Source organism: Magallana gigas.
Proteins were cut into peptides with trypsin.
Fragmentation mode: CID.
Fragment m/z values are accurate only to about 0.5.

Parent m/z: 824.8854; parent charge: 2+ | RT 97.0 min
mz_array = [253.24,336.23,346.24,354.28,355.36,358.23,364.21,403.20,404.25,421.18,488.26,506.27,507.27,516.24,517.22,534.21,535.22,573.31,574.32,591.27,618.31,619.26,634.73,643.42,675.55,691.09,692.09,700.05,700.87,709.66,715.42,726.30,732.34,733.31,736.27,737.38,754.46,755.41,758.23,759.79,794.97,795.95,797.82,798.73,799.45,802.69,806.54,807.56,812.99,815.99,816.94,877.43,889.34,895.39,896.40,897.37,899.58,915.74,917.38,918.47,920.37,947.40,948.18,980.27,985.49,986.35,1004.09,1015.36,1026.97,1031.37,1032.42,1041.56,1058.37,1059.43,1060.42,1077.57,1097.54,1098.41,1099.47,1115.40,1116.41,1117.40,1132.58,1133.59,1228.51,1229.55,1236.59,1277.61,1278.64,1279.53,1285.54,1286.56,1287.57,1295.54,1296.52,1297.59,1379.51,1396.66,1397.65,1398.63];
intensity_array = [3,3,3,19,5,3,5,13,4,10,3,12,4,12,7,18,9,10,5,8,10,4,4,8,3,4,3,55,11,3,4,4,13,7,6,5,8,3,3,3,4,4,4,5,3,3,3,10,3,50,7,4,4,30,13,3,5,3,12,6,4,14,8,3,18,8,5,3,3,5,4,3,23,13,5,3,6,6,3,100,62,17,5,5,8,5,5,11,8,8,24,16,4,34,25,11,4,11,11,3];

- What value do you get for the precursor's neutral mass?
  1647.756 Da, where the mass equals 2 times (m/z − 1.00728).

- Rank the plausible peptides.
  SYIGIGYYNTYTPH, almost certain

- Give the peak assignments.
  354.28 (y3); 618.31 (y5); 732.34 (y6); 895.39 (y7); 1058.37 (y8); 1115.40 (y9); 1228.51 (y10); 1285.54 (y11); 643.42 (y11^2+); 700.05 (y12^2+); 364.21 (b3); 421.18 (b4); 534.21 (b5); 591.27 (b6); 754.46 (b7); 917.38 (b8); 1031.37 (b9); 1132.58 (b10); 1295.54 (b11); 1396.66 (b12); 877.43 (y7-H2O); 1098.41 (y9-NH3); 346.24 (b3-H2O); 403.20 (b4-H2O); 516.24 (b5-H2O); 573.31 (b6-H2O); 736.27 (b7-H2O); 1277.61 (b11-H2O); 1379.51 (b12-NH3); 506.27 (a5); 726.30 (a7); 815.99 (parent-H2O^2+); 355.36 (y3 isotope); 404.25 (b4-H2O isotope); 535.22 (b5 isotope); 619.26 (y5 isotope); 733.31 (y6 isotope); 755.41 (b7 isotope); 896.40 (y7 isotope); 918.47 (b8 isotope); 1032.42 (b9 isotope); 1059.43 (y8 isotope); 1099.47 (y9-NH3 isotope); 1116.41 (y9 isotope); 1229.55 (y10 isotope); 1278.64 (b11-H2O isotope); 1286.56 (y11 isotope); 1296.52 (b11 isotope); 1397.65 (b12 isotope)

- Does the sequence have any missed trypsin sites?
  No site was missed.